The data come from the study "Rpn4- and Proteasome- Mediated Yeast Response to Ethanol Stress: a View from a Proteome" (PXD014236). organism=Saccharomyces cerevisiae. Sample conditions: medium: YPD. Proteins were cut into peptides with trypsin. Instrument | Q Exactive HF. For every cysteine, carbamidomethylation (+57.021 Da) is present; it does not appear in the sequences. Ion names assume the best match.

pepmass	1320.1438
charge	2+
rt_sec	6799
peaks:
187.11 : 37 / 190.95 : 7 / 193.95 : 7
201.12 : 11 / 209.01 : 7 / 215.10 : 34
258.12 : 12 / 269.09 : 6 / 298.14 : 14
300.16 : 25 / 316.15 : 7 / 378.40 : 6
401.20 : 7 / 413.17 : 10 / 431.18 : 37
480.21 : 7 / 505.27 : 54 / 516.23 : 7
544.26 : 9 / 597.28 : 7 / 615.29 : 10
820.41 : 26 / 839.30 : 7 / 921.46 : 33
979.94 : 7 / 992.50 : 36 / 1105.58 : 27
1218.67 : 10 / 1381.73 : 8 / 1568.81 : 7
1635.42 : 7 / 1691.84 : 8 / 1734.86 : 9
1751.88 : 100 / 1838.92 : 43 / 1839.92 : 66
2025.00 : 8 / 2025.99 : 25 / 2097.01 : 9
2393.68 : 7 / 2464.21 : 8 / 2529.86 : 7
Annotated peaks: y4 (505.27), y7 (820.41), y8 (921.46), y9 (992.50), y10 (1105.58), y11 (1218.67), y12 (1381.73), y16 (1751.88), y17 (1838.92), y18 (2025.00), b2 (215.10), b3 (316.15), b4 (431.18), b5 (544.26), b6 (615.29), y16-17 (1734.86), b3-18 (298.14), b4-18 (413.17), b6-18 (597.28), a2 (187.11), internal VT (201.12), internal AW (258.12), internal DIA (300.16), internal TDIA (401.20), y17 iso1 (1839.92)
Candidates, best first: {"DVTDIAWSPSGEYLLATSLDQTTR": "99%"}
Mass error: -1.2 ppm; Backbone bonds with an ion: 14 of 23; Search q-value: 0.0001; Species: Saccharomyces cerevisiae; Observed mass: 2638.273 Da